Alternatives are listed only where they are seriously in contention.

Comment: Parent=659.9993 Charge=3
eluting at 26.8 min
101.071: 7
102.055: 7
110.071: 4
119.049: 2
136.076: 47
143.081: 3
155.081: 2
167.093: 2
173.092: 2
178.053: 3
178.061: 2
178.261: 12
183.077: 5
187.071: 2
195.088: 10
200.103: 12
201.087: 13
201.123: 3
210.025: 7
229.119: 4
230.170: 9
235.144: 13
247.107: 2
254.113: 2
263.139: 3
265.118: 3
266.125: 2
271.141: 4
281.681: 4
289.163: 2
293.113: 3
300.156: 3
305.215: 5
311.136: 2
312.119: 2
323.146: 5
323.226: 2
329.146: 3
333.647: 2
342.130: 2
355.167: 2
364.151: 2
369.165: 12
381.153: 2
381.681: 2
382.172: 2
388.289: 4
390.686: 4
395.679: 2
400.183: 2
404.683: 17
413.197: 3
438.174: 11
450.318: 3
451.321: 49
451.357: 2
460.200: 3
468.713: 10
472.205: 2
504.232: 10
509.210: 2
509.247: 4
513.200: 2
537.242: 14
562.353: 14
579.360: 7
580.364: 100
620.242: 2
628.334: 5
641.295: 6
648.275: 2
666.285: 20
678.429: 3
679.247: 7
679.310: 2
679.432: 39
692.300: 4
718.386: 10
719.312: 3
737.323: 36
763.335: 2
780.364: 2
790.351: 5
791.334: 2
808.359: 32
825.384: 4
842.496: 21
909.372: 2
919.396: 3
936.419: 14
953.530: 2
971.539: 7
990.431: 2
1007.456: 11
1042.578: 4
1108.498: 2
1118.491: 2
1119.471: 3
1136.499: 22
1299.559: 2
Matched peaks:
451.321  y1
580.364  y2
679.432  y3
842.496  y4
971.539  y5
1042.578  y6
195.088  b2
323.146  b3
438.174  b4
537.242  b5
666.285  b6
333.647  b6²⁺
737.323  b7
369.165  b7²⁺
808.359  b8
404.683  b8²⁺
936.419  b9
468.713  b9²⁺
1007.456  b10
504.232  b10²⁺
1136.499  b11
1299.559  b12
562.353  y2-H2O
281.681  y2-H2O²⁺
953.530  y5-H2O
648.275  b6-H2O
719.312  b7-H2O
790.351  b8-H2O
791.334  b8-NH3
395.679  b8-H2O²⁺
919.396  b9-NH3
460.200  b9-NH3²⁺
990.431  b10-NH3
1118.491  b11-H2O
1119.471  b11-NH3
167.093  a2
509.247  a5
780.364  a8
1108.498  a11
143.081  int AA
173.092  int EA-CO
183.077  int EA-H2O
200.103  int AQ
201.087  int EA
201.123  int VE-CO
229.119  int VE
235.144  int YV-CO
263.139  int YV
265.118  int EY-CO
266.125  int HQ
271.141  int AAQ
293.113  int EY
300.156  int VEA
311.136  int QAE-H2O
329.146  int QAE
364.151  int AEY
381.153  int HQD
400.183  int EAAQ
472.205  int QDVE
101.071  immonium Q
102.055  immonium E
110.071  immonium H
136.076  immonium Y
305.215  intact tag
Assignment: GHQDVEAAQAEYVEK[+304.2071]
Probability: 0.99
Runners-up: none close
Modified residues: a TMTpro tag on K15
Theoretical neutral mass: 1976.9764 Da
Mass error: -0.2 ppm
Explained intensity: 84%
Bonds covered: 13 of 14
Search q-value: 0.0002
Organism: Mus musculus
Neutral mass: 1976.976 Da
Order not fixed by the main ion series: G1-H2

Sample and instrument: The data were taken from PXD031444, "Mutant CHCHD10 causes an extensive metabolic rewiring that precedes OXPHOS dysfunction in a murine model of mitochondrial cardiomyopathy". The biological source of the sample is Mus musculus. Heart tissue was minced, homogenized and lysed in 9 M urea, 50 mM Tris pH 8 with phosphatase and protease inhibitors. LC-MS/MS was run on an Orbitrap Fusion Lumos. Experimental condition: material: heart. Proteins were digested with trypsin. Precursors were fragmented using HCD; instrument: Orbitrap Fusion Lumos.